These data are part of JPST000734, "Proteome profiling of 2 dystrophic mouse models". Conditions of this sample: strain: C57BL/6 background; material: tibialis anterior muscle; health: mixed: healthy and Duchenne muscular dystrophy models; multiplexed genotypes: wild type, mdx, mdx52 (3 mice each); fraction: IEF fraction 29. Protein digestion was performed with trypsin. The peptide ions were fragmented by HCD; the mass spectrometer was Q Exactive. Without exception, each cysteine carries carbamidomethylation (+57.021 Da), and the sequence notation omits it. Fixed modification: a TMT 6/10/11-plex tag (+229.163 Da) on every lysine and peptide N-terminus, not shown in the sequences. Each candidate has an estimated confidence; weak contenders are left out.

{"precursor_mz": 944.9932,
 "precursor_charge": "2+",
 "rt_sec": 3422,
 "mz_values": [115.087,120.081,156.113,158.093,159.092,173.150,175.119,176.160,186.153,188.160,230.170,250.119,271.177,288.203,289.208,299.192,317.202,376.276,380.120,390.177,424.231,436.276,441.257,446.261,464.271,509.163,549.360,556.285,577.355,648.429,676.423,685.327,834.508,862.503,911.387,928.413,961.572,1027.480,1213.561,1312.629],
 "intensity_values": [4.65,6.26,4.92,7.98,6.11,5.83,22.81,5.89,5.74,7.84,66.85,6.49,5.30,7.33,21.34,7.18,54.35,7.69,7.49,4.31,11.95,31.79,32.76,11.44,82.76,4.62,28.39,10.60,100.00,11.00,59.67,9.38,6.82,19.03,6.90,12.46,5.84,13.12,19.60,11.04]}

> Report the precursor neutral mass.
M = (m/z − 1.00728) × 2 = 1887.972 Da.

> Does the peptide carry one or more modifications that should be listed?
Reportable modification: yes; oxidation on H11.

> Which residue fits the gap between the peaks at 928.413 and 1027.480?
Observed 99.067, residue mass 99.068, matched to valine (V).

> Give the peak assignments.
120.081 [immonium F], 158.093 [y1-NH3], 159.092 [immonium W], 175.119 [y1], 230.170 [cleaved tag], 271.177 [y2-NH3], 288.203 [y2], 289.208 [a1], 317.202 [b1], 424.231 [y3-NH3], 436.276 [a2], 441.257 [y3], 446.261 [b2-H2O], 464.271 [b2], 549.360 [a3], 556.285 [y4], 577.355 [b3], 648.429 [a4], 676.423 [b4], 685.327 [y5], 834.508 [a5], 862.503 [b5], 911.387 [y7-NH3], 928.413 [y7], 961.572 [b6], 1027.480 [y8], 1213.561 [y9], 1312.629 [y10]

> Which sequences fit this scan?
1. SFLVWVNEEDH[Oxidation]LR (90%)

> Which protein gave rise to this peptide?
Creatine kinase M-type (Ckm, P07310), residues 224 to 236.

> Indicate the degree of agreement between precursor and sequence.
The m/z calculates to 944.9914, so the error is +1.9 ppm.

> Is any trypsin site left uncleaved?
No site was missed.